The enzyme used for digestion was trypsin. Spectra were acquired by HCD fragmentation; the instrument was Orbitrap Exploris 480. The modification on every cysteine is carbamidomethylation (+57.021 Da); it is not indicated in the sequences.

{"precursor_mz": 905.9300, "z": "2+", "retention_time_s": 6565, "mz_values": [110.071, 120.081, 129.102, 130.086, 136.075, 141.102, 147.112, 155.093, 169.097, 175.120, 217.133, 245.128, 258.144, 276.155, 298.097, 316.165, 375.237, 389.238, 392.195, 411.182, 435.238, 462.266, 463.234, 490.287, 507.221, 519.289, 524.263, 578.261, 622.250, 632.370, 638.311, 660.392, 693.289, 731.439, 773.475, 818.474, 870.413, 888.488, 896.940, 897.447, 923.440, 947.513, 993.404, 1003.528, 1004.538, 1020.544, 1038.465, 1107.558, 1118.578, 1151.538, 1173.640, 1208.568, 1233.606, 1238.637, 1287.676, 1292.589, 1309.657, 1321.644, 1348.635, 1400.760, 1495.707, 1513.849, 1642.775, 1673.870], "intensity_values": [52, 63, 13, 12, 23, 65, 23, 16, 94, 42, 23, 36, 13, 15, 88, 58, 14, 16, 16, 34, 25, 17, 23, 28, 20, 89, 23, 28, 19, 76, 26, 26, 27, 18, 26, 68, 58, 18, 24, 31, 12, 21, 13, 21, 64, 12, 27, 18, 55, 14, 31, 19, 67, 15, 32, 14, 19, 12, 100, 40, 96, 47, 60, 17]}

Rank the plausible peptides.
* APFFDDNGESVLGSSLR, 99%

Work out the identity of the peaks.
1348.64: y13, 1495.71: y14, 169.10: b2, 519.29: y5, 632.37: y6, 818.47: y8, 1233.61: y12, 141.10: a2, 1004.54: y10, 120.08: immonium F, 1642.78: y15, 316.17: b3, 870.41: y16²⁺, 1118.58: y11, 175.12: y1, 245.13: int PF, 897.45: precursor-H2O²⁺ 13C, 578.26: b5, 693.29: b6, 435.24: a4, 896.94: precursor-H2O²⁺, 217.13: int PF-CO, 463.23: b4, 947.51: y9, 507.22: int PFFD, 622.25: int PFFDD, 731.44: y7, 462.27: y4, 392.20: int PFF, 1292.59: b12, 375.24: y3, 993.40: b9, 258.14: int LGS

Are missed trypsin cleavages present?
No missed cleavages.

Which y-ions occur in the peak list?
y1, y3, y4, y5, y6, y7, y8, y9, y10, y11, y12, y13, y14, y15 and y16.

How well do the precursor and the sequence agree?
Theoretical m/z 905.9339; mass error -4.4 ppm.